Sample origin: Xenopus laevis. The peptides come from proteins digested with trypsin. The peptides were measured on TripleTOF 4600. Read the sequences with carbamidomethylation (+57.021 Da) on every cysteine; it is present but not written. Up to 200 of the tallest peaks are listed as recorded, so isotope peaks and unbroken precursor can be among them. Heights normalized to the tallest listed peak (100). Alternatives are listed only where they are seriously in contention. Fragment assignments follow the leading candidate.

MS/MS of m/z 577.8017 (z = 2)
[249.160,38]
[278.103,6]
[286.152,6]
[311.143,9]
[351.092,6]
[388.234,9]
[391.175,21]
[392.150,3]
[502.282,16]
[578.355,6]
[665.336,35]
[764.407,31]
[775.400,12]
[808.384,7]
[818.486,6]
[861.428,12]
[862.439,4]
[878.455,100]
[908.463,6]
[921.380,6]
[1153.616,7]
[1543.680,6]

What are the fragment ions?
388.234 -> y3 +NVR, 502.282 -> y4 +N, 665.336 -> y5 +Y, 764.407 -> y6 +V, 878.455 -> y7 +N, 861.428 -> y7-NH3, 249.160 -> a2, 862.439 -> y7-NH3 isotope

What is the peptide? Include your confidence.
1. YLNVYNNVR: near certain

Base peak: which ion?
m/z 878.455, ion y7, the last 7 residues (NVYNNVR), charge 1+.

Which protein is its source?
Acyl-coenzyme A thioesterase 9, mitochondrial isoform X1 (acot9.S, A0A8J1MCQ8), residues 112 to 120; the same sequence is also encoded elsewhere (other genes: 1).

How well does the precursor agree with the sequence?
The deviation from the calculated m/z of 577.8013 is +0.7 ppm.

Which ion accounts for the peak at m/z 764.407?
The ion y6 gives the peak at m/z 764.407; it corresponds to the last 6 residues (VYNNVR), charge 1+.